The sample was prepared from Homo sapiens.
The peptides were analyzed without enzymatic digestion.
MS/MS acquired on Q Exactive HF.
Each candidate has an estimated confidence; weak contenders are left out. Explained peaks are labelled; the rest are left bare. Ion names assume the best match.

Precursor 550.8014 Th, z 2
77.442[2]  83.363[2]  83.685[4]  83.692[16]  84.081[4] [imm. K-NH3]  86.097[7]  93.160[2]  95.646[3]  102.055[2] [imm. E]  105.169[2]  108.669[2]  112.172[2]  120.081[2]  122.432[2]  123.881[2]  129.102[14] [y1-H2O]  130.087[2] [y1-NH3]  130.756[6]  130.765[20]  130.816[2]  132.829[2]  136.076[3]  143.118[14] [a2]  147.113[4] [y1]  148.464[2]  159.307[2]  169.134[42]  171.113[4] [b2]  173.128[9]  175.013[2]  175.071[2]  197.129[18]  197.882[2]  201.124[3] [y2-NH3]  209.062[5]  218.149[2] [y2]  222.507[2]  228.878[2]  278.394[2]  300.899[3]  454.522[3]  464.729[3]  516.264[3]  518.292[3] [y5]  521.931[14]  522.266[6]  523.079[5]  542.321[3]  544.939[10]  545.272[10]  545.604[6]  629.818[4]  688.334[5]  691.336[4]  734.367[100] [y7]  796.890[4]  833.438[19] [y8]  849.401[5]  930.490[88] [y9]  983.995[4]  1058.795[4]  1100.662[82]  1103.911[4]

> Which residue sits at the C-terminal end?
Lysine (K)

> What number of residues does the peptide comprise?
The peptide has 11 residues.

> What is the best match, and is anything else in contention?
AVPVSESNVAK
Chance of being right: 0.99
Not ruled out: none found

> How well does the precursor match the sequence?
The theoretical value, m/z 550.8009, yields a relative error of +0.8 ppm.

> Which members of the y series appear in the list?
y1, y2, y5, y7, y8 and y9.